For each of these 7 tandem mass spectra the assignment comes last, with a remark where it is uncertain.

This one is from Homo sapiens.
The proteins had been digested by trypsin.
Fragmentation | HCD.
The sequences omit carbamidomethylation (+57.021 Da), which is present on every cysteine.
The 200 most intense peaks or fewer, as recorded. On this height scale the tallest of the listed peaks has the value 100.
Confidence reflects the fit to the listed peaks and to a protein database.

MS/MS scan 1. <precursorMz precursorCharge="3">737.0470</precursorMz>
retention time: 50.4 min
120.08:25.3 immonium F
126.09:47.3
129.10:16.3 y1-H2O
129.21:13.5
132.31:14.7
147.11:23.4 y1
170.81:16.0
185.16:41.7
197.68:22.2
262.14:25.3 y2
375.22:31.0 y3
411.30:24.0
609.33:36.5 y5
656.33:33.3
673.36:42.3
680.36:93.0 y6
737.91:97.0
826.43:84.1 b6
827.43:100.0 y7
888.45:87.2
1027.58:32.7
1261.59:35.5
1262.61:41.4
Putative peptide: (ac)-EREQIKSLNNQFASFIDK, likely, 80% / EREQIK(ac)SLNNQFASFIDK, unlikely, 5%
Precursor neutral mass: 2208.119 Da

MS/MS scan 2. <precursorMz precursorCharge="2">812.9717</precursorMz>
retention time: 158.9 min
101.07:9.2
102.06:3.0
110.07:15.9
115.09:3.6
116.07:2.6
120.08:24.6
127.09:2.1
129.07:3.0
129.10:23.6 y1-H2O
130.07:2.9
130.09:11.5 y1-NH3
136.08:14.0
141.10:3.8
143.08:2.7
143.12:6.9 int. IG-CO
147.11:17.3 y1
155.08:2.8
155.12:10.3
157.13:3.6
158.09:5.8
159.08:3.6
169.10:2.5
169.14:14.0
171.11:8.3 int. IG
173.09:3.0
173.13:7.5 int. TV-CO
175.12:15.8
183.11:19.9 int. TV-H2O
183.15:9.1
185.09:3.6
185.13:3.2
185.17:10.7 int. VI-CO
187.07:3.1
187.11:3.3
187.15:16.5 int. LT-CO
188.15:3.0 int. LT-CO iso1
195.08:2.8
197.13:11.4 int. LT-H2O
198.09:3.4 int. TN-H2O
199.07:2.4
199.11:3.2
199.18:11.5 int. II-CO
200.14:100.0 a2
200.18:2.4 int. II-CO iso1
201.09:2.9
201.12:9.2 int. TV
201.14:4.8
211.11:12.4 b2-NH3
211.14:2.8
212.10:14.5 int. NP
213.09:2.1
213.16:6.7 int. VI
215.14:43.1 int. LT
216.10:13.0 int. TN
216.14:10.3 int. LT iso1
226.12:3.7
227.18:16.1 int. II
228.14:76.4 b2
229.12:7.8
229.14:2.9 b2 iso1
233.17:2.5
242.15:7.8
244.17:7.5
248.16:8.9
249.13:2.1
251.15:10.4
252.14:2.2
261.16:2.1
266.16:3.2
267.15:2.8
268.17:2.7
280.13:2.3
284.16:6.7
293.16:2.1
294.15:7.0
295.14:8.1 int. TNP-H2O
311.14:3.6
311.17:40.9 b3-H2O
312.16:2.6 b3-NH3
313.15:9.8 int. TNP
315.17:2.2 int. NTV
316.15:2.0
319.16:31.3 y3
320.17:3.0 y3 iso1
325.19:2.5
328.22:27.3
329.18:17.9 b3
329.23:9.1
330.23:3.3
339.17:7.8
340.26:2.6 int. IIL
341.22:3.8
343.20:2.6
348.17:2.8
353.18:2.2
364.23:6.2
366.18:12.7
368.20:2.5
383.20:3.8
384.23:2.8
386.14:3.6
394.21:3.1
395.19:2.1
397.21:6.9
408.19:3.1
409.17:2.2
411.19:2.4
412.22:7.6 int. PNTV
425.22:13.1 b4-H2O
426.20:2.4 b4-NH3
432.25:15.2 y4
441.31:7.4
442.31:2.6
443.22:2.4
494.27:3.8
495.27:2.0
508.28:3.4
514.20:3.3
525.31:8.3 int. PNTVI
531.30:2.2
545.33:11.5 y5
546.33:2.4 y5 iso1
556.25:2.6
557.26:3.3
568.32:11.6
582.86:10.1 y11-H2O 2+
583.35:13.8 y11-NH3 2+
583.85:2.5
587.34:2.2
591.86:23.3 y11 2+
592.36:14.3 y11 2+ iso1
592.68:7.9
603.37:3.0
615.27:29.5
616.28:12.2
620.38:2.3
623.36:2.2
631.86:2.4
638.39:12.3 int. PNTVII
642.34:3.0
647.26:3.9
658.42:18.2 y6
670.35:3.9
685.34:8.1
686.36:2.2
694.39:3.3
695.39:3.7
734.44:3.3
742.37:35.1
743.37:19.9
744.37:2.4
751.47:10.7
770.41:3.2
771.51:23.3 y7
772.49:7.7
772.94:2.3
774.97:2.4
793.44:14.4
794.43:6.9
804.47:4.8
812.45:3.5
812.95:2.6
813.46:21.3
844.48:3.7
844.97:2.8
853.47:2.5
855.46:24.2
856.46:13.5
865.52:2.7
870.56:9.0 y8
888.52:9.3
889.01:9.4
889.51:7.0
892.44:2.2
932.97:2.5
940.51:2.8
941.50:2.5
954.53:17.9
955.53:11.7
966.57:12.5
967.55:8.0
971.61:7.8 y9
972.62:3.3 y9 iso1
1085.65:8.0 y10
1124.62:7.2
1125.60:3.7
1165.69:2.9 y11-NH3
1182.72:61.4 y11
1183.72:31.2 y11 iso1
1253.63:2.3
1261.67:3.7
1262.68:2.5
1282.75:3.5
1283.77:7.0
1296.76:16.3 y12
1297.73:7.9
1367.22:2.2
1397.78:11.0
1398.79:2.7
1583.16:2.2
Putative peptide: NLTNPNTVIILIGN(deam)K, confident, 99%
Modifications: deamidation on N14
Calculated mass: 1623.9196 Da
Bond coverage: 12 of 14
Precursor neutral mass: 1623.929 Da

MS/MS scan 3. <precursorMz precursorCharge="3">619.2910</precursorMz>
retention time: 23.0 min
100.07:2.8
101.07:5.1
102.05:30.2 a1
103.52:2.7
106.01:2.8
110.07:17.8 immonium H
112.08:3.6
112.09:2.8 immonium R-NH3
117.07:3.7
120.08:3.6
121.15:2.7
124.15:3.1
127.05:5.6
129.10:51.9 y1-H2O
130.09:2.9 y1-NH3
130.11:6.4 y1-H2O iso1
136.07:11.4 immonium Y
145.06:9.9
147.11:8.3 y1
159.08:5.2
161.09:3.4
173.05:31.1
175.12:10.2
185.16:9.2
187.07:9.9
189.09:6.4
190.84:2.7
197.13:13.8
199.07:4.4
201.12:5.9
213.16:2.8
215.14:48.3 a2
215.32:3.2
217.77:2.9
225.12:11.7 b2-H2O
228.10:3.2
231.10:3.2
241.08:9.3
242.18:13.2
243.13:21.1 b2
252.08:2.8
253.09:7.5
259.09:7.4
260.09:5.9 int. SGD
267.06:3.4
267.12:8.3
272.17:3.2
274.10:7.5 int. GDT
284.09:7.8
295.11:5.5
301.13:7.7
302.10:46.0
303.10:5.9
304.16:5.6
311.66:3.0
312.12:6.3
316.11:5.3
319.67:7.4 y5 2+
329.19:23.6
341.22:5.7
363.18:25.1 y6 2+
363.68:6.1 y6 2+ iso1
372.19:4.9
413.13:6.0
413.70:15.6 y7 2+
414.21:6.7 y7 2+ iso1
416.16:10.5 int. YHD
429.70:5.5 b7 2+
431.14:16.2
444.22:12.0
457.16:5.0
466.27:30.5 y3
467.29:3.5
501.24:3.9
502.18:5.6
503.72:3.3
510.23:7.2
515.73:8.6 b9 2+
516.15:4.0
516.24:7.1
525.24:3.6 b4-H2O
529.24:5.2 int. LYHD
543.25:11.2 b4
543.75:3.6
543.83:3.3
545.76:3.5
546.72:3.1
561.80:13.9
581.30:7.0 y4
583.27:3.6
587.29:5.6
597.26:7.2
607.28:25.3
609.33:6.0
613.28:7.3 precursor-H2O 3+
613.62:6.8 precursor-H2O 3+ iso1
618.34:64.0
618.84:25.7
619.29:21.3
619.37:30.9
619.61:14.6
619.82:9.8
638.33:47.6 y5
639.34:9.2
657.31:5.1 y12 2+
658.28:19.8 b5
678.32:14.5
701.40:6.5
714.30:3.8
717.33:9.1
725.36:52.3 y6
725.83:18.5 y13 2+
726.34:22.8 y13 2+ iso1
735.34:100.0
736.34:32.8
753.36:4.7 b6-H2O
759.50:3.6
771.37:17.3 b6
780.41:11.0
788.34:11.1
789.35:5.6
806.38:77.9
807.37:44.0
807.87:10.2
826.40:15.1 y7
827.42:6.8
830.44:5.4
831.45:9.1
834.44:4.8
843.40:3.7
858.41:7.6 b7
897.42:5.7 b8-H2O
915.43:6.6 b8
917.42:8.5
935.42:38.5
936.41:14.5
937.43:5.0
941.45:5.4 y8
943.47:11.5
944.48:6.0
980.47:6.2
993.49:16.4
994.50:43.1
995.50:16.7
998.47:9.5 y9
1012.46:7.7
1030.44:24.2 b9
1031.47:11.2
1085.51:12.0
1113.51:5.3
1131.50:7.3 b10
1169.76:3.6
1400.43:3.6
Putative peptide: (ac)-SLYHDISGDTSGDYRK, probable, 90%
Modifications: acetylation on the N-terminus
Calculated mass: 1854.8384 Da
Bond coverage: 13 of 15
Precursor neutral mass: 1854.851 Da

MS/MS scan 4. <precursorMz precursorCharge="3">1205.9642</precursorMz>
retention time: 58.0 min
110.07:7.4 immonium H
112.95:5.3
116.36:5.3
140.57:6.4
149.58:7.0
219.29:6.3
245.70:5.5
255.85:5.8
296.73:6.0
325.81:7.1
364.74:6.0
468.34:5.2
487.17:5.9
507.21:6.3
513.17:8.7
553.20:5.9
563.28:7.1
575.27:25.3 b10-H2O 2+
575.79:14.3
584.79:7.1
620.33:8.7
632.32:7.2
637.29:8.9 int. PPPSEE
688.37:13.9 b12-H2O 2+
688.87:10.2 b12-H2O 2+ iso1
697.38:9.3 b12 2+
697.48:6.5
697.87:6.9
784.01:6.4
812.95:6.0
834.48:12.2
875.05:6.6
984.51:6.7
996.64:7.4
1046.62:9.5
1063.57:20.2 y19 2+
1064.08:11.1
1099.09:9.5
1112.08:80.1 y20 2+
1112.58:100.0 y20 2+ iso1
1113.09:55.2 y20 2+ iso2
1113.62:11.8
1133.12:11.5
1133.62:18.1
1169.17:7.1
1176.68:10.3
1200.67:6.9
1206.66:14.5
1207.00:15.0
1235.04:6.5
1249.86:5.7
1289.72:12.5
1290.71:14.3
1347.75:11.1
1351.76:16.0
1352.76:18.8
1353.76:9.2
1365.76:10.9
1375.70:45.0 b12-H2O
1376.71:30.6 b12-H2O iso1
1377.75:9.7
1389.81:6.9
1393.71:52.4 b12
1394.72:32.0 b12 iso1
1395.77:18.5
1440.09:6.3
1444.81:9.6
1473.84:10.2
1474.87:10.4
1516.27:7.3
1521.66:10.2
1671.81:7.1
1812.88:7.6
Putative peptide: (ac)-SGNTFRPEVHLLPPPSEELALNELVTLTCLAR, possible, 55%
Precursor neutral mass: 3614.871 Da

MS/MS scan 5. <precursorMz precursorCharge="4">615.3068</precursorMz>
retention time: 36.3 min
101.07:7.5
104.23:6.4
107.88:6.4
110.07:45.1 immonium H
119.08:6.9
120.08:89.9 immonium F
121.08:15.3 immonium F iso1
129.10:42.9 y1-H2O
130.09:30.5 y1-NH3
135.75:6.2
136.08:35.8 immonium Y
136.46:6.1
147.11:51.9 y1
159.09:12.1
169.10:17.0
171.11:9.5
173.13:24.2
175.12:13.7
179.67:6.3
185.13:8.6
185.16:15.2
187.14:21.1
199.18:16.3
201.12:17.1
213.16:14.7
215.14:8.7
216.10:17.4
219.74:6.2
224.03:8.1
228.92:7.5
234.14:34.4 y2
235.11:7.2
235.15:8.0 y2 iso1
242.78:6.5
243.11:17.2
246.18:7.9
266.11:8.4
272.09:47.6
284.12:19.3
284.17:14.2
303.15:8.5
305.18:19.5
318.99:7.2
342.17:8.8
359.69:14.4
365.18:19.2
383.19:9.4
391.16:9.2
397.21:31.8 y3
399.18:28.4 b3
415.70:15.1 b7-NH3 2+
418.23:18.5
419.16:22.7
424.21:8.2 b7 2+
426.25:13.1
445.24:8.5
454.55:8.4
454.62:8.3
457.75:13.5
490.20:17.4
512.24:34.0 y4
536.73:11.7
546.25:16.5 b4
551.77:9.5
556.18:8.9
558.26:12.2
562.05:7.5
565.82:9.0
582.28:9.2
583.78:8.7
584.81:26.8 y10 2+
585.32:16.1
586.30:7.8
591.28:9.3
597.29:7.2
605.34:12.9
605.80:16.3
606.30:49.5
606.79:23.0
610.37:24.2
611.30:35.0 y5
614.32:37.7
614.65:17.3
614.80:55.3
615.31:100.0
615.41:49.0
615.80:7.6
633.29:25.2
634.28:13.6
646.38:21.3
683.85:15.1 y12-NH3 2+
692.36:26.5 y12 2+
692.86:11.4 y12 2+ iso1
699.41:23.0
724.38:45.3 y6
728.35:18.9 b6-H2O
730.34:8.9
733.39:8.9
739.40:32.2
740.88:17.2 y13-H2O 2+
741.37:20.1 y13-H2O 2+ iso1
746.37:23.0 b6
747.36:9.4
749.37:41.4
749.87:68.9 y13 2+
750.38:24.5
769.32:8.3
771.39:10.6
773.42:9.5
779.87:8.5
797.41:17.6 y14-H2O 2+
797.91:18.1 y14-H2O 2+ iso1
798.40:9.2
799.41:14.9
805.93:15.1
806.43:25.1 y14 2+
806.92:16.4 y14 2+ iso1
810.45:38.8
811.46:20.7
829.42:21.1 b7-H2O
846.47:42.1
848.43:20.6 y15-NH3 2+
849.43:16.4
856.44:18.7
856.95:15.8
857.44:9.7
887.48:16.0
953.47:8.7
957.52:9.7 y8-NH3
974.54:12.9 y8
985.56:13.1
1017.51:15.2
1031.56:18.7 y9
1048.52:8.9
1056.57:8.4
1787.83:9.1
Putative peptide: FNHFSLTLN(deam)TNHGHILVDYSK, probable, 85% / FNHFSLTLNTNHGHILVDYSK picked at isotope +1, unlikely, 10% / FNHFSLTLNTN(deam)HGHILVDYSK, unlikely, 5%
Modifications: deamidation on N9
Calculated mass: 2457.2077 Da
Bond coverage: 15 of 20
Precursor neutral mass: 2457.198 Da

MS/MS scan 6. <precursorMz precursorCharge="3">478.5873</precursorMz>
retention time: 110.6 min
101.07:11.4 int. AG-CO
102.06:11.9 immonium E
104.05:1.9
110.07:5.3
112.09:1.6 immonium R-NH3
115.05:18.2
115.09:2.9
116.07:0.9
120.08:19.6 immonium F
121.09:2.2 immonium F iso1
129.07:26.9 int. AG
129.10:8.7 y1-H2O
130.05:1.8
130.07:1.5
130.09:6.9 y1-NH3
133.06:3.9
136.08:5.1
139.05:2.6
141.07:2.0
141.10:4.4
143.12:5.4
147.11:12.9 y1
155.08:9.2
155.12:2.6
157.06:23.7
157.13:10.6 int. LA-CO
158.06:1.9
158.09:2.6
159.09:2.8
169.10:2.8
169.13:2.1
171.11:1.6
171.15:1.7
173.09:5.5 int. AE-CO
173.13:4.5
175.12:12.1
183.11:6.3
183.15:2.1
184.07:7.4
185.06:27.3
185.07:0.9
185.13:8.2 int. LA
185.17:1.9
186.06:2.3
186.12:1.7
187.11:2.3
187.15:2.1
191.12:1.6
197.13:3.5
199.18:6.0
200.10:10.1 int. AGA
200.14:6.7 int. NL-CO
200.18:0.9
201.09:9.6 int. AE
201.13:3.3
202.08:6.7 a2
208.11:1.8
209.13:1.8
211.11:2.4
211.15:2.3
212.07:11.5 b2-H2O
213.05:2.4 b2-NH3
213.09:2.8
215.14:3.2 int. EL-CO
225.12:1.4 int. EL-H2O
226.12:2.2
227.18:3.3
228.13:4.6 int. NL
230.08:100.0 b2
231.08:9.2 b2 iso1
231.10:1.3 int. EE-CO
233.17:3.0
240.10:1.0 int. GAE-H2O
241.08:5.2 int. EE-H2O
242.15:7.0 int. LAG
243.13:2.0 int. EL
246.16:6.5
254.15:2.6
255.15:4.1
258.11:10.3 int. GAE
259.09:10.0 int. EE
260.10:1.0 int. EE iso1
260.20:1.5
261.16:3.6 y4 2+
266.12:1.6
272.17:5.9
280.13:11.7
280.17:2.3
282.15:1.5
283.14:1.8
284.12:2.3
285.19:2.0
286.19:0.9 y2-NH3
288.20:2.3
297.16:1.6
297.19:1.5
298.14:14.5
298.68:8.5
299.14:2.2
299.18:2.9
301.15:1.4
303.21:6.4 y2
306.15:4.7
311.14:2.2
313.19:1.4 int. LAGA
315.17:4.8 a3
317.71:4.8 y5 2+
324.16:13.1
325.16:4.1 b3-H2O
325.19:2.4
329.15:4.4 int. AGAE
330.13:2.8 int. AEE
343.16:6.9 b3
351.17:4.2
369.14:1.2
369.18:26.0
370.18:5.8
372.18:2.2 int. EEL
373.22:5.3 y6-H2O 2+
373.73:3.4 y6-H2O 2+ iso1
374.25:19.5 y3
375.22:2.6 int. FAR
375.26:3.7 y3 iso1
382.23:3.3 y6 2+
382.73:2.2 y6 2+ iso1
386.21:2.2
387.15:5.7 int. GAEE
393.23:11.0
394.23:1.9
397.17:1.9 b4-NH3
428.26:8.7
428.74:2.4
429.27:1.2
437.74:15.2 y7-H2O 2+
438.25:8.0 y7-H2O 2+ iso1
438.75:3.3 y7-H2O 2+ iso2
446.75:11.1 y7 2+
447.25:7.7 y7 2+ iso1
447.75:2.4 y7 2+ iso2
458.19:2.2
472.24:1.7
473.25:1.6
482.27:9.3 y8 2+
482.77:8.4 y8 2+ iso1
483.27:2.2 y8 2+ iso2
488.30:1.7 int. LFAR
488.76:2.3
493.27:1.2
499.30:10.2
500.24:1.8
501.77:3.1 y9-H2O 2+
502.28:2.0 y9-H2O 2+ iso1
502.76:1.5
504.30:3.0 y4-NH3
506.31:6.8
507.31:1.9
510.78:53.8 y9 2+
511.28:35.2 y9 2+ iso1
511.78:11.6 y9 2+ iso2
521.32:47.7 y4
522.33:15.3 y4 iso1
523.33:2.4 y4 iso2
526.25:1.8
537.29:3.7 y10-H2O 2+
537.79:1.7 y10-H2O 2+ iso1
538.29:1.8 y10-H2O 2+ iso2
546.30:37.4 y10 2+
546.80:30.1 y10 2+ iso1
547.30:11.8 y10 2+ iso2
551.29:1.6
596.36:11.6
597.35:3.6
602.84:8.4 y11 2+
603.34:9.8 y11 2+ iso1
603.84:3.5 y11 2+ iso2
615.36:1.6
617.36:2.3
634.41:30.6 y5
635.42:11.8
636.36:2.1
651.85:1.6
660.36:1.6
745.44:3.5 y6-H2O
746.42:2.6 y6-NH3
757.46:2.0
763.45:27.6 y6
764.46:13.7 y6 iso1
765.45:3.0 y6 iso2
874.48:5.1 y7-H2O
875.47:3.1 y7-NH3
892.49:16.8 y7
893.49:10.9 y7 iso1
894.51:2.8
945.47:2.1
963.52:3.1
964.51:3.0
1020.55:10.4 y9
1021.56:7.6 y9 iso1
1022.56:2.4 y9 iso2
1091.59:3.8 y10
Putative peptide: N(deam)NLAGAEELFARK, possible, 50% / NN(deam)LAGAEELFARK, possible, 45%
Precursor neutral mass: 1432.740 Da

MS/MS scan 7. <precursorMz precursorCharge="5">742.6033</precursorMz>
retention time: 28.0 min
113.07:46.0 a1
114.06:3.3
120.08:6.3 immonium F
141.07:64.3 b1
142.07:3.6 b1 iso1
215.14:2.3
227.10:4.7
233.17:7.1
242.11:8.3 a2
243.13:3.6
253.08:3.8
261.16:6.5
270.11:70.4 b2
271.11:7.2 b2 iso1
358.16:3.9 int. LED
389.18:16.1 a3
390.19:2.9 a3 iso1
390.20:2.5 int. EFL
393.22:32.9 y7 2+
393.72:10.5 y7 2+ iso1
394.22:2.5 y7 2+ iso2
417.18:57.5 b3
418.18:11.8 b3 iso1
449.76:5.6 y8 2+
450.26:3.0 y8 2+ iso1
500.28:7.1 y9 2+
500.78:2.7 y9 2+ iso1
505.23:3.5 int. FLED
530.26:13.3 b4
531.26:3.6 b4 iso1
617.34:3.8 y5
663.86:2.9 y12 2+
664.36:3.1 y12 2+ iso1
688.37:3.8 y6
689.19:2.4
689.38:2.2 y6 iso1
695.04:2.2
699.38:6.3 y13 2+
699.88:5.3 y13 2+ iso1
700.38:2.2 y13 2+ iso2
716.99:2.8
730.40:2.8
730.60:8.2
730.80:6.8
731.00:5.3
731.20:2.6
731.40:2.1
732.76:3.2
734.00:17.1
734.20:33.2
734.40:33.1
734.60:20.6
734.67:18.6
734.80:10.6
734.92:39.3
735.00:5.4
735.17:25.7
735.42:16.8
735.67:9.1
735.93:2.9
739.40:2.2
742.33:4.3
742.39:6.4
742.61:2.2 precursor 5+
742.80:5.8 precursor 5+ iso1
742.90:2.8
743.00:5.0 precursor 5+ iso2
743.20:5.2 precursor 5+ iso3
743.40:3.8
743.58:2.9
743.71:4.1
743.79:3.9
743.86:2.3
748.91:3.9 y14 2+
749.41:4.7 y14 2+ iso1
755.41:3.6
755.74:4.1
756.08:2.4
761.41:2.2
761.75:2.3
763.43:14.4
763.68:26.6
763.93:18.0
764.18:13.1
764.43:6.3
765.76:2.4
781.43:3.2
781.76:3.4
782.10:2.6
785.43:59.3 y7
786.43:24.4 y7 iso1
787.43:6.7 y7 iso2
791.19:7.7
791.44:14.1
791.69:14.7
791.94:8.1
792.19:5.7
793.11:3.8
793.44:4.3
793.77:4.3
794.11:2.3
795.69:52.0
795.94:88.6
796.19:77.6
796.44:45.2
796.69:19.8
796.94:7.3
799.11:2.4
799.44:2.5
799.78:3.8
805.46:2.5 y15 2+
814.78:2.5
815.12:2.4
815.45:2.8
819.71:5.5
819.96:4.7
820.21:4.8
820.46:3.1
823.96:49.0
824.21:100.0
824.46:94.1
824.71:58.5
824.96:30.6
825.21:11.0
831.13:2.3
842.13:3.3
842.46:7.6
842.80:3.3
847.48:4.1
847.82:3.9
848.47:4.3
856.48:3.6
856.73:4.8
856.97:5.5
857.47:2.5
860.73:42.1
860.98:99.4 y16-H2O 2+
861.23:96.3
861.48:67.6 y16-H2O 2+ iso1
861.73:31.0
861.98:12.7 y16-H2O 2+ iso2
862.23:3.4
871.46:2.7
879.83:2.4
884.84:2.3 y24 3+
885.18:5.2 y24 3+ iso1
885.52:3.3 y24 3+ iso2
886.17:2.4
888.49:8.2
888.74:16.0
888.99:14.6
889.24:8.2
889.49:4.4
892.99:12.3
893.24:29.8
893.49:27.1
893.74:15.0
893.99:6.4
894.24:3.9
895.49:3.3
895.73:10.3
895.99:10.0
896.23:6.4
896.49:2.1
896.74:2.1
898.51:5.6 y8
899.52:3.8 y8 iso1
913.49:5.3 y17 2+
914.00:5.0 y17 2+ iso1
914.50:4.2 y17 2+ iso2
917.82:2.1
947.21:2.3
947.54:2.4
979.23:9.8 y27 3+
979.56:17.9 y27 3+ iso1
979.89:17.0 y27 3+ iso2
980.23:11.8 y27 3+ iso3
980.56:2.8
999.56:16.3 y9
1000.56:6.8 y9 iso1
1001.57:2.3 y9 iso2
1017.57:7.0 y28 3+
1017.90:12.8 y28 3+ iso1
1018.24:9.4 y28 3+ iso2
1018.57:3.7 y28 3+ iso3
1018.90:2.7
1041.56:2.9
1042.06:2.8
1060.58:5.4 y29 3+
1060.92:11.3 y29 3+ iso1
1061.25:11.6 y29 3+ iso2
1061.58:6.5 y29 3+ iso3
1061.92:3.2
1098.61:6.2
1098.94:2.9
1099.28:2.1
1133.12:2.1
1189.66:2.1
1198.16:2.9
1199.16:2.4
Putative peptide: (carb)-PEFLEDPSVLTKDKLKSELVANNVTLPAGEQRK, confident, 99%
Modifications: carbamylation on the N-terminus
Calculated mass: 3707.9734 Da
Bond coverage: 17 of 32
Precursor neutral mass: 3707.980 Da